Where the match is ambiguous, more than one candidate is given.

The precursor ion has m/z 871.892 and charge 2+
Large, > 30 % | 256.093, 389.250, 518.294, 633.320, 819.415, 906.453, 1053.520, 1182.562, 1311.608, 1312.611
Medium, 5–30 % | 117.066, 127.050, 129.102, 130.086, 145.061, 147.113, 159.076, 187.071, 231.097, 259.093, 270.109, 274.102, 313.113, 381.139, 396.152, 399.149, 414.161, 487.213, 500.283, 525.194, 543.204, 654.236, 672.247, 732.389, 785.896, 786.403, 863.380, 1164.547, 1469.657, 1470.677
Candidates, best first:
* GSEGTEEFSSVDEK[+114.0429]K (99%)
Share of listed intensity explained: 85%
Backbone bonds with an ion: 12 of 14
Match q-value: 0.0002
Measured neutral mass: 1741.769 Da
Matched peaks:
- 117.066: a2
- 127.050: b2-H2O
- 129.102: y1-H2O
- 130.086: y1-NH3
- 145.061: b2
- 147.113: y1
- 159.076: GT internal
- 187.071: EG internal
- 231.097: TE internal
- 256.093: b3-H2O
- 259.093: EE internal
- 274.102: b3
- 313.113: b4-H2O
- 389.250: y2
- 414.161: b5-H2O
- 487.213: DEK[+114.0429] internal
- 500.283: y3-H2O
- 518.294: y3
- 543.204: b6-H2O
- 633.320: y4
- 672.247: b7-H2O
- 732.389: y5
- 819.415: y6
- 863.380: precursor-NH3²⁺
- 906.453: y7
- 1053.520: y8
- 1164.547: y9-H2O
- 1182.562: y9
- 1311.608: y10
- 1312.611: y10 M+1

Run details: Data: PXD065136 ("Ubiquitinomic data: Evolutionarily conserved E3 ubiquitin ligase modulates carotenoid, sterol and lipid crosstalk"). Organism: Phaffia rhodozyma. Conditions of this sample: strain: CBS 6938; genotype: wild type; material: cells; time: 12 h culture; extract: K-ε-GG ubiquitin remnant peptide enrichment. Enzyme used for proteolysis: trypsin. Fragmentation by HCD; spectra measured on Q Exactive HF-X.